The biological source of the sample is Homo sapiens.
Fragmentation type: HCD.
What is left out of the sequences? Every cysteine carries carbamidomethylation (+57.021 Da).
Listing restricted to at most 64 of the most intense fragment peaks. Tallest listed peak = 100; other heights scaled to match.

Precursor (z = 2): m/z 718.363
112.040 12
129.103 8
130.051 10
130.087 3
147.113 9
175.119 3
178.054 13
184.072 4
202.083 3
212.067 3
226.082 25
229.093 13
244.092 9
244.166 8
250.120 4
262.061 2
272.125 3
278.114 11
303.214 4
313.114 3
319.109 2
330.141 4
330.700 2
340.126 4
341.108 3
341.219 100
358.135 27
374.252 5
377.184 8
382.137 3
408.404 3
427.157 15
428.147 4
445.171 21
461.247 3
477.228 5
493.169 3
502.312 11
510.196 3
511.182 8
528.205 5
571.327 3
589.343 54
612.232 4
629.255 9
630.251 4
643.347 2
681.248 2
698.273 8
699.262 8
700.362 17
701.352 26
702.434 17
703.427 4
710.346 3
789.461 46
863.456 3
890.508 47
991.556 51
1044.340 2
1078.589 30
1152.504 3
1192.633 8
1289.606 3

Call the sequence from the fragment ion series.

The neutral mass is 1434.711 Da for the 2+ precursor at m/z 718.363.

y series | from C-terminus | start H2O + H+ (19.018):
y1 147.113: +128.095 = K
y2 303.214: +156.101 = R
y3 374.252: +71.038 = A
y4 502.312: +128.060 = Q
y5 589.343: +87.031 = S
y6 702.434: +113.091 = L/I
y7 789.461: +87.027 = S
y8 890.508: +101.047 = T
y9 991.556: +101.048 = T
y10 1078.589: +87.033 = S
y11 1192.633: +114.044 = N
From the final y ion to the whole peptide (MH+): 243.09 = a mass that would fit D + Q, or E + N, or G + W

Take a proton (1.007) as the start and read the b series from the N-terminus:
b1 130.051: +129.044 = perhaps E
b2 244.092: +114.041 = N
b3 358.135: +114.043 = N
b4 445.171: +87.036 = S
b(n) 1289.606: +844.435 = residues not identified by this step
Remaining mass between the last b ion and MH+ - H2O: 128.10 = K

Partial sequence: {129.044}NNSTTSLSQARK. L = Leu or Ile.

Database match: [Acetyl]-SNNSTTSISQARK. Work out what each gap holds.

[Acetyl]-S weighs 129.043, for the gap of 129.044.
Peptide mass: 1434.706 Da (calculated).

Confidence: very strong
Matched peaks: [(147.11, "y1 +K"), (303.21, "y2 +R"), (374.25, "y3 +A"), (502.31, "y4 +Q"), (589.34, "y5 +S"), (702.43, "y6 +I"), (789.46, "y7 +S"), (890.51, "y8 +T"), (991.56, "y9 +T"), (1078.59, "y10 +S"), (1192.63, "y11 +N"), (130.05, "b1 +[Acetyl]-S"), (244.09, "b2 +N"), (358.14, "b3 +N"), (445.17, "b4 +S"), (1289.61, "b12"), (129.10, "y1-H2O"), (130.09, "y1-NH3"), (571.33, "y5-H2O"), (226.08, "b2-H2O"), (340.13, "b3-H2O"), (341.11, "b3-NH3"), (427.16, "b4-H2O"), (428.15, "b4-NH3"), (528.21, "b5-H2O"), (629.26, "b6-H2O"), (330.14, "a3"), (184.07, "NS-H2O internal"), (202.08, "NS internal"), (229.09, "NN internal")]